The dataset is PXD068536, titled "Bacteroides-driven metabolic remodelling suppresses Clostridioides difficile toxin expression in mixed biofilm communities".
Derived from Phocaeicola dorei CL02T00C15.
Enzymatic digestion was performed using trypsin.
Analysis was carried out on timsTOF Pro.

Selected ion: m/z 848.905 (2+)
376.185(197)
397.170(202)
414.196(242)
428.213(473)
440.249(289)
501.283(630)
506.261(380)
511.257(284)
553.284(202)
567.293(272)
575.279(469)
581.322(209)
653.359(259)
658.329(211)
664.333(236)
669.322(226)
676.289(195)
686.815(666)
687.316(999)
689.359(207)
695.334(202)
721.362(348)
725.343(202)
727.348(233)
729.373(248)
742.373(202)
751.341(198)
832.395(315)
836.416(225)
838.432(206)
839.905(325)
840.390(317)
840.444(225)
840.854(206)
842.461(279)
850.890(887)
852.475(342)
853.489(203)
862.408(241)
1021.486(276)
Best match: IDAQFTWNGYPAGTR
P(correct): 99%
Alternatives: none found
Chemical formula: C77H109N21O23; Calculated mass: 1695.8005 Da; Intensity explained: 28%; Bonds covered: 7 of 14; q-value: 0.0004; Protein: SusD/RagB family nutrient-binding outer membrane lipoprotein (CE91St7_06580, A0A076IYF5); Taxon: Phocaeicola dorei; Precursor neutral mass: 1695.795 Da
Ion assignments: 428.213: b4 | 501.283: y5 | 575.279: b5 | 658.329: b6-H2O | 664.333: y6 | 721.362: y7 | 839.905: precursor-H2O++ | 840.390: precursor-NH3++ | 862.408: b7 | 1021.486: y9